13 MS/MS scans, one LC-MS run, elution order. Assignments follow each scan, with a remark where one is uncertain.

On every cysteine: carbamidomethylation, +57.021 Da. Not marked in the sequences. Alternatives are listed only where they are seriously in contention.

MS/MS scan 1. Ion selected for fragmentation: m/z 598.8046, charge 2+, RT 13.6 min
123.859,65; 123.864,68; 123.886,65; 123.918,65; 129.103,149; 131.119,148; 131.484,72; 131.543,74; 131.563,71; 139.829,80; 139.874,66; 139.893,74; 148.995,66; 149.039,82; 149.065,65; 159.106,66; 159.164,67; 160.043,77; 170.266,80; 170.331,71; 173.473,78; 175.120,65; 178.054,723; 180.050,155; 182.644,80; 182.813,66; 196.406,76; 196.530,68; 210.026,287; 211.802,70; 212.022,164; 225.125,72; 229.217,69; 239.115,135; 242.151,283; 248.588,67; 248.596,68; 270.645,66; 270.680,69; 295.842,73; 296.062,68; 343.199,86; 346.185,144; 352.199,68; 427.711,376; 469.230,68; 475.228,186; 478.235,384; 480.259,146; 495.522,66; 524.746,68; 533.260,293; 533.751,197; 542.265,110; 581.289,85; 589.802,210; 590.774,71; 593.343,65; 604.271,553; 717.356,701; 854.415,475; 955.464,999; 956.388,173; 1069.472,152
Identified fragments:
175.120 → y1+
225.125 → b2-NH3+
239.115 → internal-TH
242.151 → b2+
343.199 → b3+
346.185 → y3+
352.199 → internal-THI
427.711 → y7++
469.230 → y8-H2O++
475.228 → y4+
478.235 → y8++
480.259 → b4+
533.260 → y9-H2O++
533.751 → y9-NH3++
542.265 → y9++
589.802 → parent-H2O++
593.343 → b5+
604.271 → y5+
717.356 → y6+
854.415 → y7+
955.464 → y8+
Match: IQTHIEEGNR
Estimated confidence: 0.99
Runners-up: n/a
Backbone bonds with an ion: 8 of 9
Precursor neutral mass: 1195.595 Da
Residues whose order the peaks leave open: G8-N9

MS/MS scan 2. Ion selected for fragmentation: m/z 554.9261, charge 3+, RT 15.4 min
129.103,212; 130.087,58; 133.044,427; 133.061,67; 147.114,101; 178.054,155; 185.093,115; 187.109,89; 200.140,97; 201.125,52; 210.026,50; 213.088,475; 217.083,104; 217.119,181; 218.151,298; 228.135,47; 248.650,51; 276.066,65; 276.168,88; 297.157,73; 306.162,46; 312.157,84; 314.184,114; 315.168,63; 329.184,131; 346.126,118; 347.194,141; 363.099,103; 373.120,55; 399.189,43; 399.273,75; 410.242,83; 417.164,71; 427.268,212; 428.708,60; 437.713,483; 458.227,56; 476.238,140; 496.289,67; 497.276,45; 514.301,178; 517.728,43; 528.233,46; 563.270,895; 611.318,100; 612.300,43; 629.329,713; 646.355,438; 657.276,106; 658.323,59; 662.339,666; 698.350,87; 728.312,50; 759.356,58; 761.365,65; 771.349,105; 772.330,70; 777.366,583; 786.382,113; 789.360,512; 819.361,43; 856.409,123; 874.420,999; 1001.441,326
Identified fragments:
129.103 → y1-H2O+
130.087 → y1-NH3+
133.044 → immonium C(cam)
147.114 → y1+
185.093 → internal-PD-CO
187.109 → internal-VS
200.140 → b2+
201.125 → y2-NH3+
213.088 → internal-PD
217.083 → internal-SE
218.151 → y2+
228.135 → internal-NL
248.650 → b5-H2O++
276.066 → internal-DC
297.157 → b3-NH3+
306.162 → b6-H2O++
312.157 → internal-PDV
314.184 → b3+
315.168 → b6++
329.184 → y3-H2O+
346.126 → internal-SEE
347.194 → y3+
363.099 → internal-SDC
373.120 → internal-DCP
399.189 → internal-PDVS
399.273 → a4+
410.242 → b4-NH3+
417.164 → internal-SEEA
427.268 → b4+
428.708 → y8-H2O++
437.713 → y8++
458.227 → y4-H2O+
476.238 → y4+
496.289 → b5-H2O+
497.276 → b5-NH3+
514.301 → b5+
517.728 → y9++
528.233 → internal-PDVSE
563.270 → y5+
611.318 → b6-H2O+
612.300 → b6-NH3+
629.329 → b6+
657.276 → internal-PDVSEE
662.339 → y6+
759.356 → y7-H2O+
761.365 → a7+
771.349 → b7-H2O+
772.330 → b7-NH3+
777.366 → y7+
789.360 → b7+
856.409 → y8-H2O+
874.420 → y8+
1001.441 → b9+
Match: KANLSDCPDVSEEAK
Estimated confidence: 0.99
Runners-up: n/a
Backbone bonds with an ion: 13 of 14
Precursor neutral mass: 1661.756 Da
Residues whose order the peaks leave open: K1-A2

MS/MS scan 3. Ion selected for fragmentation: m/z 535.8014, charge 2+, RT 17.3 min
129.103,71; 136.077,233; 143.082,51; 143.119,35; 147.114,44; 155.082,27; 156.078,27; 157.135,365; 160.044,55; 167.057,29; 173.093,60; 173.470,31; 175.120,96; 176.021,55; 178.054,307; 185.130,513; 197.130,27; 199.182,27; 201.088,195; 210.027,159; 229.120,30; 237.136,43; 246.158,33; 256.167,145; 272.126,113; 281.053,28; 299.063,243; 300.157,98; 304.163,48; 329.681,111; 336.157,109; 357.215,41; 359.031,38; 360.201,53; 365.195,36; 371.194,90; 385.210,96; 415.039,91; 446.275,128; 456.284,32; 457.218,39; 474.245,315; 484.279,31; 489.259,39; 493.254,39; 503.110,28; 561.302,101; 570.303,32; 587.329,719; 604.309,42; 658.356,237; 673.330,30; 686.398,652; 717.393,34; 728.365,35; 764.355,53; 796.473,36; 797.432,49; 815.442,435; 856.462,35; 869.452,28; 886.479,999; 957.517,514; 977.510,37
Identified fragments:
143.082 → internal-AA
157.135 → a2+
173.093 → internal-AE-CO
175.120 → y1+
185.130 → b2+
201.088 → internal-AE
229.120 → internal-EV
246.158 → y2+
256.167 → b3+
272.126 → internal-AAE
300.157 → internal-AEV
357.215 → a4+
360.201 → y3+
371.194 → internal-AAEV
385.210 → b4+
456.284 → a5+
457.218 → y4-NH3+
474.245 → y4+
484.279 → b5+
570.303 → y5-NH3+
587.329 → y5+
686.398 → y6+
797.432 → y7-H2O+
815.442 → y7+
869.452 → y8-NH3+
886.479 → y8+
957.517 → y9+
Match: IAAEVINNAR
Estimated confidence: 0.99
Runners-up: n/a
Backbone bonds with an ion: 9 of 9
Precursor neutral mass: 1069.588 Da
Residues whose order the peaks leave open: none

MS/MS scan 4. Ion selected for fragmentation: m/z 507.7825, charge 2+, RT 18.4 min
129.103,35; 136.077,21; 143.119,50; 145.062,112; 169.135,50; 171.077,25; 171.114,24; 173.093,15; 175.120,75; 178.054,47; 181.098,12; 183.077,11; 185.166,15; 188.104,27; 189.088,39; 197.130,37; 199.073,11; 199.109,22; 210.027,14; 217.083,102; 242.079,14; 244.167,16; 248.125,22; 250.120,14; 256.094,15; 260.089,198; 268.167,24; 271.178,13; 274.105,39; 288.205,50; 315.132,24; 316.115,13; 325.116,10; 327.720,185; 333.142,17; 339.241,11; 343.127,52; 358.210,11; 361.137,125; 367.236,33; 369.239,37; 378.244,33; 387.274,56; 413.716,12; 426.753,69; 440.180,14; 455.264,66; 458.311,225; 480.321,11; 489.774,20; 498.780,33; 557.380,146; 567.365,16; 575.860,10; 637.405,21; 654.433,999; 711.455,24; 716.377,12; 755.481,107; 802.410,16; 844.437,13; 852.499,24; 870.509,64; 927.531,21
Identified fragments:
143.119 → internal-VA-CO
145.062 → b2+
169.135 → internal-PV-CO
171.114 → internal-VA
175.120 → y1+
181.098 → internal-TP-H2O
189.088 → internal-DT-CO
197.130 → internal-PV
199.073 → internal-DT-H2O
199.109 → internal-TP
217.083 → internal-DT
242.079 → b3-H2O+
256.094 → internal-GDT-H2O
260.089 → b3+
268.167 → internal-PVA
271.178 → y2-NH3+
274.105 → internal-GDT
288.205 → y2+
327.720 → y6++
333.142 → a4+
343.127 → b4-H2O+
361.137 → b4+
367.236 → internal-PVAV
369.239 → y7-H2O++
378.244 → y7++
387.274 → y3+
426.753 → y8-H2O++
440.180 → b5-H2O+
455.264 → y9-H2O++
458.311 → y4+
480.321 → internal-PVAVI
498.780 → parent-H2O++
557.380 → y5+
637.405 → y6-NH3+
654.433 → y6+
755.481 → y7+
852.499 → y8-H2O+
870.509 → y8+
927.531 → y9+
Match: SGDTPVAVIR
Estimated confidence: 0.99
Runners-up: n/a
Backbone bonds with an ion: 9 of 9
Precursor neutral mass: 1013.550 Da
Residues whose order the peaks leave open: none

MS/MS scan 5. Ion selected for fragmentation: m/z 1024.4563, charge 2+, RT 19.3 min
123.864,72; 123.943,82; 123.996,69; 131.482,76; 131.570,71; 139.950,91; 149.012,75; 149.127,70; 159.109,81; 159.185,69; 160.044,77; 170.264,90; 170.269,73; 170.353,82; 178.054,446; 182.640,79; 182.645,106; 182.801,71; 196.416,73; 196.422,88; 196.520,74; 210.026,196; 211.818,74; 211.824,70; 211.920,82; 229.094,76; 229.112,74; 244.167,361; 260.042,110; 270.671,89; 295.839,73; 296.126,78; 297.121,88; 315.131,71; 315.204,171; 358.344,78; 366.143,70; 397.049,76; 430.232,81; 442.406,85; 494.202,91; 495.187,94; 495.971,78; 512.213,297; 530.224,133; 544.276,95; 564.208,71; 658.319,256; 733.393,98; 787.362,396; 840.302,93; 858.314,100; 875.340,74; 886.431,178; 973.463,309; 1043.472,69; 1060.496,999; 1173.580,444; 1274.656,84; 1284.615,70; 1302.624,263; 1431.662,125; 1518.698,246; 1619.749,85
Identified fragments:
229.094 → internal-NN
244.167 → y2+
297.121 → b3-H2O+
315.131 → b3+
315.204 → y3+
430.232 → y4+
512.213 → b5-H2O+
530.224 → b5+
544.276 → y5+
658.319 → y6+
787.362 → y7+
858.314 → b8-NH3+
875.340 → b8+
886.431 → y8+
973.463 → y9+
1043.472 → y10-NH3+
1060.496 → y10+
1173.580 → y11+
1284.615 → y12-H2O+
1302.624 → y12+
1431.662 → y13+
1518.698 → y14+
1619.749 → y15+
Match: EANNTSEEISSVENNDAPK
Estimated confidence: 0.99
Runners-up: n/a
Backbone bonds with an ion: 15 of 18
Precursor neutral mass: 2046.898 Da
Residues whose order the peaks leave open: E1-N3, P18-K19

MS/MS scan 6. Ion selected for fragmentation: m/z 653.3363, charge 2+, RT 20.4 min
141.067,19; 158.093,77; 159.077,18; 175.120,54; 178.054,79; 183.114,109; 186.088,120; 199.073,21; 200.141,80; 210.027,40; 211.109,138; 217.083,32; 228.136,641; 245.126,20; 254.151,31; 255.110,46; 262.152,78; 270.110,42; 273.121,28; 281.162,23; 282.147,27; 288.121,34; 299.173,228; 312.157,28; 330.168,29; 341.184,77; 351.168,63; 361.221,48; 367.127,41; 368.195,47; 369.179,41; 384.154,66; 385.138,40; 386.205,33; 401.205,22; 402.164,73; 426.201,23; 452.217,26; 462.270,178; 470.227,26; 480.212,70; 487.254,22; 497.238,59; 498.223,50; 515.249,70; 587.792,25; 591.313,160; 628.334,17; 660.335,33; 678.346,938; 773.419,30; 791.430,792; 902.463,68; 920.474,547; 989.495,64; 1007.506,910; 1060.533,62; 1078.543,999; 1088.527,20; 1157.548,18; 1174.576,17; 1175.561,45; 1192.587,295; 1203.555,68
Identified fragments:
141.067 → internal-AS-H2O
158.093 → y1-NH3+
159.077 → internal-AS
175.120 → y1+
186.088 → internal-NA
199.073 → internal-SE-H2O
200.141 → a2+
211.109 → b2-NH3+
217.083 → internal-SE
228.136 → b2+
245.126 → y2-NH3+
255.110 → internal-NAS-H2O
262.152 → y2+
270.110 → internal-ASE-H2O
273.121 → internal-NAS
281.162 → b3-H2O+
282.147 → b3-NH3+
288.121 → internal-ASE
299.173 → b3+
312.157 → internal-SEI-H2O
330.168 → internal-SEI
361.221 → y3+
368.195 → b4-H2O+
369.179 → b4-NH3+
386.205 → b4+
401.205 → internal-ASEI
402.164 → internal-NASE
462.270 → y4+
487.254 → a5+
497.238 → b5-H2O+
498.223 → b5-NH3+
515.249 → b5+
587.792 → y11-H2O++
591.313 → y5+
628.334 → b6+
660.335 → y6-H2O+
678.346 → y6+
773.419 → y7-H2O+
791.430 → y7+
902.463 → y8-H2O+
920.474 → y8+
989.495 → y9-H2O+
1007.506 → y9+
1060.533 → y10-H2O+
1078.543 → y10+
1174.576 → y11-H2O+
1175.561 → y11-NH3+
1192.587 → y11+
Match: INASEISETVSR
Estimated confidence: 0.99
Runners-up: n/a
Backbone bonds with an ion: 11 of 11
Precursor neutral mass: 1304.658 Da
Residues whose order the peaks leave open: none

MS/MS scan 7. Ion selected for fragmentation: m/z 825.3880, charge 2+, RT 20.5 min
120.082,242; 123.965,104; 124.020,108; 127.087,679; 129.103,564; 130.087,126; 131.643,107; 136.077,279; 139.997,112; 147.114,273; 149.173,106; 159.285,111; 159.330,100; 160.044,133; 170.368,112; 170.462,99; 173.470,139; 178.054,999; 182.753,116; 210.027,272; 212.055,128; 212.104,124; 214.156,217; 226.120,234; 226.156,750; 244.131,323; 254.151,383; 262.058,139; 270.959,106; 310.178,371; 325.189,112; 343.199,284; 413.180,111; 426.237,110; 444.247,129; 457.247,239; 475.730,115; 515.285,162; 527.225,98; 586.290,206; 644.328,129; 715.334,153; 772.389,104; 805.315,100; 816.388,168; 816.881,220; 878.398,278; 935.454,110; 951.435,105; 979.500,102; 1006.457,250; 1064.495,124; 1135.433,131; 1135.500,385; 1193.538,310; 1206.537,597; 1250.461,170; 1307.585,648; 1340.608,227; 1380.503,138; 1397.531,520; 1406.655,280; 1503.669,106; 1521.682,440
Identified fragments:
120.082 → immonium F
129.103 → y1-H2O+
130.087 → y1-NH3+
136.077 → immonium Y
147.114 → y1+
226.120 → b2-H2O+
244.131 → b2+
310.178 → y2+
325.189 → b3-H2O+
343.199 → b3+
426.237 → b4-H2O+
444.247 → b4+
457.247 → y3+
515.285 → b5+
586.290 → y4+
644.328 → b6+
715.334 → y5+
772.389 → b7+
816.388 → parent-H2O++
816.881 → parent-NH3++
878.398 → y6+
935.454 → b8+
1006.457 → y7+
1064.495 → b9+
1135.500 → y8+
1193.538 → b10+
1206.537 → y9+
1307.585 → y10+
1340.608 → b11+
1406.655 → y11+
1503.669 → b12+
1521.682 → y12+
Match: KDVTAEQYEEFYK
Estimated confidence: 0.99
Runners-up: n/a
Backbone bonds with an ion: 12 of 12
Precursor neutral mass: 1648.761 Da
Residues whose order the peaks leave open: none

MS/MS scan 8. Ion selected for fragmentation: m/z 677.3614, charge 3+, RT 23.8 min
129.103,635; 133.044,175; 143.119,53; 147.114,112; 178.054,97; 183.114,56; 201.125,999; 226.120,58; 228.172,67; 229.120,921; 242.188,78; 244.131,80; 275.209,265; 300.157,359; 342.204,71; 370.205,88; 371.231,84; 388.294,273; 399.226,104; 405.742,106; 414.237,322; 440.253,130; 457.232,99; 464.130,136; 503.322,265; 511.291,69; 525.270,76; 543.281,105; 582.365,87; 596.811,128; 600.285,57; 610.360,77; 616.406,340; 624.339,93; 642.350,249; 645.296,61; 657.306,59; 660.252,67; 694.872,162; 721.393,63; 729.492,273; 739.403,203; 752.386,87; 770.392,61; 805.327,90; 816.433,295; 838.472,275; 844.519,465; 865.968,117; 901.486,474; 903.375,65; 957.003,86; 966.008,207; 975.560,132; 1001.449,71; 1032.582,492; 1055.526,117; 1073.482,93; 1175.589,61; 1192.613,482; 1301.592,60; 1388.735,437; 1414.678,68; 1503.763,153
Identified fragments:
129.103 → y1-H2O+
133.044 → immonium C(cam)
147.114 → y1+
201.125 → a2+
228.172 → internal-VK
229.120 → b2+
242.188 → internal-IK
244.131 → internal-KD
275.209 → y2+
300.157 → b3+
342.204 → internal-DII
370.205 → b7++
371.231 → a4+
388.294 → y3+
399.226 → b4+
414.237 → internal-AVKD
440.253 → internal-VKDP
457.232 → internal-DIID
464.130 → internal-CGMD
503.322 → y4+
596.811 → y10++
616.406 → y5+
624.339 → b6-H2O+
642.350 → b6+
660.252 → internal-PVCGMD
694.872 → y12++
721.393 → b7-H2O+
729.492 → y6+
739.403 → b7+
752.386 → y13++
816.433 → y14++
838.472 → b8+
844.519 → y7+
865.968 → y15++
901.486 → y16++
957.003 → y17-H2O++
966.008 → y17++
975.560 → y8+
1032.582 → y9+
1055.526 → b10+
1175.589 → y10-NH3+
1192.613 → y10+
1301.592 → b12+
1388.735 → y12+
1414.678 → b13+
1503.763 → y13+
Match: VEAVKDPVCGMDIIDIKK
Estimated confidence: 0.99
Runners-up: n/a
Backbone bonds with an ion: 17 of 17
Precursor neutral mass: 2029.062 Da
Residues whose order the peaks leave open: none

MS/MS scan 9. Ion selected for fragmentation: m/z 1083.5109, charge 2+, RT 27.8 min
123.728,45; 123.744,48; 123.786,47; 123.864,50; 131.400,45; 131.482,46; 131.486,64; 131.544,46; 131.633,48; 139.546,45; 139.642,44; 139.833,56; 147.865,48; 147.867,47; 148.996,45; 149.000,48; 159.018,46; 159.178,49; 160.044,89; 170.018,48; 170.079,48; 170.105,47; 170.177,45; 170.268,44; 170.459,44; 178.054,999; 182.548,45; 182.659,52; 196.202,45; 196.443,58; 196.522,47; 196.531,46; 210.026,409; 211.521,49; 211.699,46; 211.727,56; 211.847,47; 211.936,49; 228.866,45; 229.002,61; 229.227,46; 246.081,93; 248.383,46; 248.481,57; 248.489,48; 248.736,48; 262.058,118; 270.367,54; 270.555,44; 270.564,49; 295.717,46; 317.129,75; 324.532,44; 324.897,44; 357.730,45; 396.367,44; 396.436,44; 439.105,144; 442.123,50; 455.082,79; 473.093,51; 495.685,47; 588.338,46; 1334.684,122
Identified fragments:
317.129 → b3+
588.338 → y6+
1334.684 → y12+
Match: GMQVGQCAPCFTLQGVVGEK
Estimated confidence: 0.60
Runners-up: n/a
Precursor neutral mass: 2165.007 Da

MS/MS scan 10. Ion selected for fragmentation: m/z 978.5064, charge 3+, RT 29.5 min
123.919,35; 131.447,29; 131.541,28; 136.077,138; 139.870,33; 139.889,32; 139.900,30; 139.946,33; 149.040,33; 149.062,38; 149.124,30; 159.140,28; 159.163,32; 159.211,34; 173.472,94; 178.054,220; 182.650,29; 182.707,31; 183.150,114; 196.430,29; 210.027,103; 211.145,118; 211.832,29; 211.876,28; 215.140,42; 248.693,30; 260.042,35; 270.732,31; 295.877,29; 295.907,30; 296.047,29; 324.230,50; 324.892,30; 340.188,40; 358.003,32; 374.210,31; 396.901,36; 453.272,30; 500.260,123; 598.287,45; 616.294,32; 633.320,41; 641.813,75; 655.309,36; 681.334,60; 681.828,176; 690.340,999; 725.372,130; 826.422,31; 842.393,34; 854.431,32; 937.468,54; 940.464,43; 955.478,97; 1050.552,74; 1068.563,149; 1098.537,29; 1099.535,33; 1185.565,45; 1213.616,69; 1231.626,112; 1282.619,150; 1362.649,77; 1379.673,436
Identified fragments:
136.077 → immonium Y
183.150 → internal-PI-CO
211.145 → internal-PI
215.140 → b2+
324.230 → internal-PIL
340.188 → internal-PEL
374.210 → internal-IYP
453.272 → internal-PELI
500.260 → y4+
598.287 → b6-H2O+
616.294 → b6+
641.813 → y12++
681.334 → y13-H2O++
681.828 → y13-NH3++
690.340 → y13++
725.372 → y6+
826.422 → y7+
842.393 → b8+
937.468 → b9-H2O+
940.464 → y8+
955.478 → b9+
1050.552 → b10-H2O+
1068.563 → b10+
1098.537 → y10+
1099.535 → y10+ 13C
1185.565 → y11+
1213.616 → b11-H2O+
1231.626 → b11+
1282.619 → y12+
1362.649 → y13-NH3+
1379.673 → y13+
Match: TLTGDQPELIYPILPPSSANTPQPNRN
Estimated confidence: 0.99
Runners-up: n/a
Backbone bonds with an ion: 14 of 26
Precursor neutral mass: 2932.497 Da
Residues whose order the peaks leave open: T1-L2, T3-Q6, P7-E8, P12-L14, S18-A19, P22-Q23, P24-N27

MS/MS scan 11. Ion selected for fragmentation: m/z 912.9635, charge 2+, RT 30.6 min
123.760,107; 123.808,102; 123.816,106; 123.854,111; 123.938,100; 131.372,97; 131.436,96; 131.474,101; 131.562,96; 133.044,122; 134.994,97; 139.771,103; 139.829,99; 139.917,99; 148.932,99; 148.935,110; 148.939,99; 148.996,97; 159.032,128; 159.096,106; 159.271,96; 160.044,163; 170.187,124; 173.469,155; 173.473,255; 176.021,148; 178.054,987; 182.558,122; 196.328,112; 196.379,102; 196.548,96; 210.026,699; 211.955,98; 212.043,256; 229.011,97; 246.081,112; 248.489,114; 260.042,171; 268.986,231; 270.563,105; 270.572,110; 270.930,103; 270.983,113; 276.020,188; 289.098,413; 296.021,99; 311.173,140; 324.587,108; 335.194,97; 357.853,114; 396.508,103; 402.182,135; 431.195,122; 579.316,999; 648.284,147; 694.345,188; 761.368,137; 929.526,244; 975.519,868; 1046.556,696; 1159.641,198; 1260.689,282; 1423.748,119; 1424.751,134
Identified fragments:
133.044 → immonium C(cam)
289.098 → b3+
335.194 → y3+
402.182 → b4+
579.316 → y5+
648.284 → b6-H2O+
694.345 → y6+
761.368 → b7-H2O+
975.519 → y9+
1046.556 → y10+
1159.641 → y11+
1260.689 → y12+
1423.748 → y13+
1424.751 → y13+ 13C
Match: AGCLYTIAPAIDPFTSK
Estimated confidence: 0.99
Runners-up: n/a
Backbone bonds with an ion: 9 of 16
Precursor neutral mass: 1823.912 Da
Residues whose order the peaks leave open: A1-C3, P9-I11, P13-F14, T15-K17

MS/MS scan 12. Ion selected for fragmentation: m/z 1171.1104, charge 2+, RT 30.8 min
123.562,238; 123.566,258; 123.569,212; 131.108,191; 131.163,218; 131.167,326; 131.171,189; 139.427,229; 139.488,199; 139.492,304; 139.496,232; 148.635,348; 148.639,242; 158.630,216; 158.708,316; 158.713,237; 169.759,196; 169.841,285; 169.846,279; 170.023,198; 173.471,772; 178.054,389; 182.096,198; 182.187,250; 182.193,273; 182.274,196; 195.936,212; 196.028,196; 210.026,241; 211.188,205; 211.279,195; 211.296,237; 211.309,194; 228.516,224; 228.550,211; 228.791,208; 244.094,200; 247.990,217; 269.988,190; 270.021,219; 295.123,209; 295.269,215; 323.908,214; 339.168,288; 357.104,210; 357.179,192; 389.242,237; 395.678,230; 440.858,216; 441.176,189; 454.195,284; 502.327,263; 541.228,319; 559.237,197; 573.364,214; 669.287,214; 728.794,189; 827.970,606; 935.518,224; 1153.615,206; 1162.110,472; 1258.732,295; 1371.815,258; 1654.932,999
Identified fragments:
339.168 → b3-H2O+
357.179 → b3+
389.242 → y3+
454.195 → b4-H2O+
502.327 → y4+
541.228 → b5-H2O+
559.237 → b5+
573.364 → y5+
669.287 → b6-H2O+
827.970 → y15++
935.518 → y17++
1162.110 → parent-H2O++
1258.732 → y11+
1371.815 → y12+
1654.932 → y15+
Match: EVQDSQPADISEKDLLALIEK
Estimated confidence: 0.90
Runners-up: n/a
Backbone bonds with an ion: 9 of 20
Precursor neutral mass: 2340.206 Da
Residues whose order the peaks leave open: E1-Q3, P7-D9, S11-L16, I19-K21

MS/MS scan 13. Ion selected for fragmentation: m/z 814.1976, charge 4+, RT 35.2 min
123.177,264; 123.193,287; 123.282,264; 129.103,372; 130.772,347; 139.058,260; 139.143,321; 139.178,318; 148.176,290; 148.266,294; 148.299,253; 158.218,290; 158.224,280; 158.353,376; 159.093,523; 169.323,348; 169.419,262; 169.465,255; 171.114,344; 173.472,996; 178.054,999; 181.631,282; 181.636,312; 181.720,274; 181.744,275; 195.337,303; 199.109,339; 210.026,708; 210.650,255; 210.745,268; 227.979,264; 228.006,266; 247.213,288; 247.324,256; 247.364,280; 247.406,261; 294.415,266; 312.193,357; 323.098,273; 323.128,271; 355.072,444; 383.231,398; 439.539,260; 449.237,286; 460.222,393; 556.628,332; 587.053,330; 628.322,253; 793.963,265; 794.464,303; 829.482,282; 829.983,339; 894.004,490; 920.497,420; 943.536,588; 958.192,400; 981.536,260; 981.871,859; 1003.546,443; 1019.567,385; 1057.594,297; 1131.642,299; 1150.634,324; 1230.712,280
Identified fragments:
129.103 → y1-H2O+
171.114 → a2+
199.109 → b2+
312.193 → b3+
383.231 → b4+
449.237 → y4+
628.322 → b11++
793.963 → y15++
794.464 → y15++ 13C
829.482 → y16++
829.983 → y16++ 13C
894.004 → y17++
943.536 → y18++
981.536 → y27+++
981.871 → y27+++ 13C
1003.546 → y9+
1057.594 → y20++
1131.642 → y10+
1150.634 → y21++
1230.712 → y11+
Match: TPIAIDSQKWDIVEAGLSVVKNDVLINSTK
Estimated confidence: 0.90
Runners-up: n/a
Backbone bonds with an ion: 14 of 29
Precursor neutral mass: 3252.761 Da
Residues whose order the peaks leave open: T1-P2, I5-K9, G16-V19, N22-I26, N27-K30

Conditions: Source species: Candidatus Kuenenia stuttgartensis. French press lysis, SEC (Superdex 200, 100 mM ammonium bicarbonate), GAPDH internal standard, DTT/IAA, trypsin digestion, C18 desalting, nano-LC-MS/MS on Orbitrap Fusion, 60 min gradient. Conditions of this sample: run type: fraction series; strain: CSTR1; material: cell extract; extract: size exclusion fraction F17 (0.5 mL); fraction: F17. Protease used: trypsin. Fragmentation by HCD; spectra measured on Orbitrap Fusion.